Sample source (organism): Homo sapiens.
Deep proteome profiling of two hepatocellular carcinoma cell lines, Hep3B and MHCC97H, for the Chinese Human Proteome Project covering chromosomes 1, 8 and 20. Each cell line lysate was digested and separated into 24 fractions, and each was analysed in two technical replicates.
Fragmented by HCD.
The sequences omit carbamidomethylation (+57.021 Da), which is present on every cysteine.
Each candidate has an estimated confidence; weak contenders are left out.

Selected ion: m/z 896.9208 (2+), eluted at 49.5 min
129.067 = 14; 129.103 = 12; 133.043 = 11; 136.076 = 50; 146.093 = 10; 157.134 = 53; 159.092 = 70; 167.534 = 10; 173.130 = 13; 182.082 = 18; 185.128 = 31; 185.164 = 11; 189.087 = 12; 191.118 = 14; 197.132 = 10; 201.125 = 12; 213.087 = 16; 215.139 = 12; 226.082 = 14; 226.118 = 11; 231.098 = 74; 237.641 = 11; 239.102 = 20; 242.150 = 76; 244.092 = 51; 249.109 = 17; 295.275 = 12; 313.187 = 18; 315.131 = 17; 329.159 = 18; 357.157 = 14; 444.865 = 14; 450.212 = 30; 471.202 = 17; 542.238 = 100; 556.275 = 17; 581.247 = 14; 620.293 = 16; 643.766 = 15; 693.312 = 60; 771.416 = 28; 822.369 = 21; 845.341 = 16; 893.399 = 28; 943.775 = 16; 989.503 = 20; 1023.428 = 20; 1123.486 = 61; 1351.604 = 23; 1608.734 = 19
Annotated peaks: 450.212 (y3); 693.312 (y5); 822.369 (y6); 893.399 (y7); 1123.486 (y9); 1351.604 (y11); 185.128 (b2); 242.150 (b3); 313.187 (b4); 556.275 (b6); 1608.734 (b15-H2O); 157.134 (a2); 315.131 (AQD internal); 159.092 (immonium W)
Putative IDs:
1) ALGAQDLTEAEGWHFF via the M+1 peak, fairly confident, 90%
Modifications: none
Formula: C83H114N20O25
Calculated mass: 1790.8264 Da
Explained intensity: 41%
Protein: Thialysine N-epsilon-acetyltransferase (SAT2, Q96F10)
Taxon: Homo sapiens
Precursor neutral mass: 1791.827 Da (M+1 peak)